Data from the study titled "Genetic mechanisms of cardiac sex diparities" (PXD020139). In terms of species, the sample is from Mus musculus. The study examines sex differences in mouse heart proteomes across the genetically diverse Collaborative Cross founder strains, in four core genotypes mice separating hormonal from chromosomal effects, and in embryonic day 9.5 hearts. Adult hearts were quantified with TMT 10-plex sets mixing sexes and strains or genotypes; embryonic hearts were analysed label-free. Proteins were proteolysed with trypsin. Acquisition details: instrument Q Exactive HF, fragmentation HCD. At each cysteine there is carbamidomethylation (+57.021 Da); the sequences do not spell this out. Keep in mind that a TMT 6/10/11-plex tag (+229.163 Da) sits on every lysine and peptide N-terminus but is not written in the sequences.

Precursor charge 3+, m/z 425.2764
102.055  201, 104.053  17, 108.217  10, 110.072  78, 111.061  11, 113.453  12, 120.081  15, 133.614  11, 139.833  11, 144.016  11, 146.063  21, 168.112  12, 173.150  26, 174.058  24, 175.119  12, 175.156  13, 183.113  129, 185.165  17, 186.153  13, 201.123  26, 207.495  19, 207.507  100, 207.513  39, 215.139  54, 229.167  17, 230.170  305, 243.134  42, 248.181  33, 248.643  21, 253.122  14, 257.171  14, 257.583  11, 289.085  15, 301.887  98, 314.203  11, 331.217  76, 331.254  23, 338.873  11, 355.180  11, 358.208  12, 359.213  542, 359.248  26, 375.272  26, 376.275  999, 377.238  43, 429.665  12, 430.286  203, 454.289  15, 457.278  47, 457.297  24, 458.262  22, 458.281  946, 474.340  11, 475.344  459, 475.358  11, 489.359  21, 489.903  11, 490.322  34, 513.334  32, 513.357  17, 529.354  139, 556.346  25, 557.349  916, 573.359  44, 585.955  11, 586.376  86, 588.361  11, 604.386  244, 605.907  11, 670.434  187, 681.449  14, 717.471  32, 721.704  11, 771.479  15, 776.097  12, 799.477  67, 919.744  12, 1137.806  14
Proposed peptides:
#1 EVVLEVK | very high
From protein: Alpha-1-syntrophin (Snta1, Q61234)
Residues: 155-161
Species: Mus musculus
Measured neutral mass: 1272.807 Da
Fragment annotation:
102.055,imm. E
215.139,LE-28 internal
230.170,whole tag
243.134,LE internal
331.217,a1
359.213,b1
359.248,y1-17
376.275,y1
430.286,a2
458.281,b2
475.344,y2
529.354,a3
557.349,b3
586.376,y3-18
604.386,y3
670.434,b4
717.471,y4
771.479,a5
799.477,b5